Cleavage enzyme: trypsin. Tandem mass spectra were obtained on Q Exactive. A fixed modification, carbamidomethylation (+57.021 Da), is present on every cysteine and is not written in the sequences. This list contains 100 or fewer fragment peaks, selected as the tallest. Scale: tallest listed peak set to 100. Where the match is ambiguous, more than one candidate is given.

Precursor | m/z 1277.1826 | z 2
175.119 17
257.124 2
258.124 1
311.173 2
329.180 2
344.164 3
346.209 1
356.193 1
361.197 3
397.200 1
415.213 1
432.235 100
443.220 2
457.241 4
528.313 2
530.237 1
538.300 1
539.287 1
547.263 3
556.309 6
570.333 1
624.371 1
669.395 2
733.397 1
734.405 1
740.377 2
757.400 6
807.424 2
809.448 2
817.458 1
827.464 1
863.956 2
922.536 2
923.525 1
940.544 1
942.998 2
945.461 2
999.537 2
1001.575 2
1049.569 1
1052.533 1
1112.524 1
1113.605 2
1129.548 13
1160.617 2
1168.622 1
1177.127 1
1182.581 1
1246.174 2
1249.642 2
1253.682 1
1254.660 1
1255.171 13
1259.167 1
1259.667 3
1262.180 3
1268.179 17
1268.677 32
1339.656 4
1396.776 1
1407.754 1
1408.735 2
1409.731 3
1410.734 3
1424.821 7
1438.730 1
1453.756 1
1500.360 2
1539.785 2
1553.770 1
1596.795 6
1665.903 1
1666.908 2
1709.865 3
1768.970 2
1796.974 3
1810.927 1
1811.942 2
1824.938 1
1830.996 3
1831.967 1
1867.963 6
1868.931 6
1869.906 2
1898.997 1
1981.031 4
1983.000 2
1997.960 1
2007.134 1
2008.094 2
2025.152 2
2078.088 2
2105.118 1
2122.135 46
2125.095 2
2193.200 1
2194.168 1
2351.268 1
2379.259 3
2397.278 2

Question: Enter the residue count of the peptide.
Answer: 24 residues in total.

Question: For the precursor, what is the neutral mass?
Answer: A neutral mass of 2552.351 Da follows from (m/z − 1.00728) × 2.

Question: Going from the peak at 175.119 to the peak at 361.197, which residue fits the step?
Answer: They sit 186.078 apart, and that matches tryptophan (W) (residue mass 186.079).

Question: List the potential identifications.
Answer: LSQQVLGTLGTVARPSGMPIDAWR [99%]

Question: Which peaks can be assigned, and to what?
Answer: 175.119 is y(1) | 361.197 is y(2) | 432.235 is y(3) | 547.263 is y(4) | 757.400 is y(6) | 945.461 is y(8) | 1129.548 is y(10) | 807.424 is y(15)++ | 863.956 is y(16)++ | 942.998 is y(18)++ | 999.537 is y(19)++ | 1177.127 is y(22)++ | 329.180 is b(3) | 457.241 is b(4) | 556.309 is b(5) | 669.395 is b(6) | 827.464 is b(8) | 940.544 is b(9) | 1424.821 is b(14) | 1796.974 is b(18) | 2007.134 is b(20) | 2122.135 is b(21) | 2193.200 is b(22) | 2379.259 is b(23) | 415.213 is y(3)-NH3 | 530.237 is y(4)-NH3 | 740.377 is y(6)-NH3 | 1112.524 is y(10)-NH3 | 1339.656 is y(12)-NH3 | 1438.730 is y(13)-NH3 | 1539.785 is y(14)-NH3 | 1596.795 is y(15)-NH3 | 1709.865 is y(16)-NH3 | 1810.927 is y(17)-NH3 | 1867.963 is y(18)-NH3 | 1981.031 is y(19)-NH3 | 1168.622 is y(22)-NH3++ | 311.173 is b(3)-H2O | 538.300 is b(5)-H2O | 539.287 is b(5)-NH3 | 809.448 is b(8)-H2O | 922.536 is b(9)-H2O | 923.525 is b(9)-NH3 | 2105.118 is b(21)-NH3 | 528.313 is a(5) | 1768.970 is a(18) | 2351.268 is a(23) | 1268.179 is precursor-H2O++ | 1268.677 is precursor-NH3++ | 257.124 is int. QQ | 258.124 is int. AW | 356.193 is int. QQV | 1811.942 is y(17)-NH3 isotope

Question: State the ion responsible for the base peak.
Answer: For m/z 432.235, the assignment is y(3): the last 3 residues (AWR), charge 1+.

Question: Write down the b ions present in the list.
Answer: b3, b4, b5, b6, b8, b9, b14, b18, b20, b21, b22 and b23.